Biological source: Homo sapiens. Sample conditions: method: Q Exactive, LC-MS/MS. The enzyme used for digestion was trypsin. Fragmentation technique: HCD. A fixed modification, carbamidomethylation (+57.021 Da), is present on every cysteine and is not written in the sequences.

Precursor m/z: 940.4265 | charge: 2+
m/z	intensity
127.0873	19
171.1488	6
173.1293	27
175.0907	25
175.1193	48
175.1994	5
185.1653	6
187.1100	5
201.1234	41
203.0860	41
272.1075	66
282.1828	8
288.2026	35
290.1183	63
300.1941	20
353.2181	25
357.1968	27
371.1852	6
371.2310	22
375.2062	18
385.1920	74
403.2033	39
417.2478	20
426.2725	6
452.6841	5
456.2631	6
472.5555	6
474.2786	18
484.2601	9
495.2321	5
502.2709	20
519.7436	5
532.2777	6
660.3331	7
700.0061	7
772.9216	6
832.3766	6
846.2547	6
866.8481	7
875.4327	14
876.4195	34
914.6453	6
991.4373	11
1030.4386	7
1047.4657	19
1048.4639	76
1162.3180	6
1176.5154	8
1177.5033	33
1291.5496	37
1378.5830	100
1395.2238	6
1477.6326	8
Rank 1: AMSLVSNEGDSEQN[Deamidated]EIR [good, 95%]
Mods: deamidation on N14
Precursor mass error: +6.3 ppm
Intensity explained: 79%
Bond coverage: 14 of 16
Organism: Homo sapiens
Peaks accounted for: SL-CO internal = 173.1293, a2 = 175.0907, y1 = 175.1193, VS internal = 187.1100, SL internal = 201.1234, b2 = 203.0860, b3-H2O = 272.1075, SLV-H2O internal = 282.1828, y2 = 288.2026, b3 = 290.1183, SLV internal = 300.1941, a4 = 375.2062, b4-H2O = 385.1920, b4 = 403.2033, y3 = 417.2478, a5 = 474.2786, b5-H2O = 484.2601, b5 = 502.2709, y4 = 532.2777, y5 = 660.3331, y7 = 876.4195, y8 = 991.4373, y9-H2O = 1030.4386, y9 = 1048.4639, y10 = 1177.5033, y11 = 1291.5496, y12 = 1378.5830, y13 = 1477.6326